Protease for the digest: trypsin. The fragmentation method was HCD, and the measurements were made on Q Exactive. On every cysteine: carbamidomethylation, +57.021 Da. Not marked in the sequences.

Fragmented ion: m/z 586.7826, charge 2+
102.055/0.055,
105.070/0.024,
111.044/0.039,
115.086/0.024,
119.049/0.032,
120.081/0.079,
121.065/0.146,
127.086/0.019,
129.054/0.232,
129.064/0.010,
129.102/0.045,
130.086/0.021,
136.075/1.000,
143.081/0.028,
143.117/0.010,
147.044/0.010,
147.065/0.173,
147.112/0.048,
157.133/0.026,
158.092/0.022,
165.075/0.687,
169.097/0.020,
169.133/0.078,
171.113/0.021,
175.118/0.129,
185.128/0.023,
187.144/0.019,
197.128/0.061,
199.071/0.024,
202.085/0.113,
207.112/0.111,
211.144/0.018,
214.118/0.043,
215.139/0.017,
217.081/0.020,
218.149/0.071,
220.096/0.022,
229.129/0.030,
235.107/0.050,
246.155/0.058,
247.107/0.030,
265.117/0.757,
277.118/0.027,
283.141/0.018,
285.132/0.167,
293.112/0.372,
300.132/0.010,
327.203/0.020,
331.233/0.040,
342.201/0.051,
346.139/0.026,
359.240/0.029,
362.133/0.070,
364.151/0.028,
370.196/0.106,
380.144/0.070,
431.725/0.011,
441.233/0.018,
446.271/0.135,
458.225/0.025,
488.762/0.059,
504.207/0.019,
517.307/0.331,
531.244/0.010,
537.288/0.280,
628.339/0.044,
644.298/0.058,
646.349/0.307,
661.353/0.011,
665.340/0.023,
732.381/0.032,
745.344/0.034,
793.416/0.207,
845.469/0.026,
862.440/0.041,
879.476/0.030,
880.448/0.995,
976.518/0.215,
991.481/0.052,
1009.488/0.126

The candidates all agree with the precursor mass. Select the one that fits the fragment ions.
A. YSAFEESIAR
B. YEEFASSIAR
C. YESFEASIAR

Result: C, YESFEASIAR. Matched ions (b and y): 5 for A, 7 for B and 11 for C.

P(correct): 99%
Labelled peaks: {"175.12": "y1 +R", "246.16": "y2 +A", "359.24": "y3 +I", "446.27": "y4 +S", "517.31": "y5 +A", "646.35": "y6 +E", "793.42": "y7 +F", "880.45": "y8 +S", "1009.49": "y9 +E", "293.11": "b2 +YE", "380.14": "b3 +S", "158.09": "y1-NH3", "229.13": "y2-NH3", "628.34": "y6-H2O", "862.44": "y8-H2O", "431.73": "y8-H2O 2+", "991.48": "y9-H2O", "362.13": "b3-H2O", "265.12": "a2", "157.13": "int(IA-CO)", "185.13": "int(IA)", "199.07": "int(ES-H2O)", "207.11": "int(SF-CO)", "217.08": "int(ES)", "235.11": "int(SF)", "277.12": "int(FE)", "346.14": "int(ESF-H2O)", "364.15": "int(ESF)", "102.06": "imm(E)", "120.08": "imm(F)", "136.08": "imm(Y)"}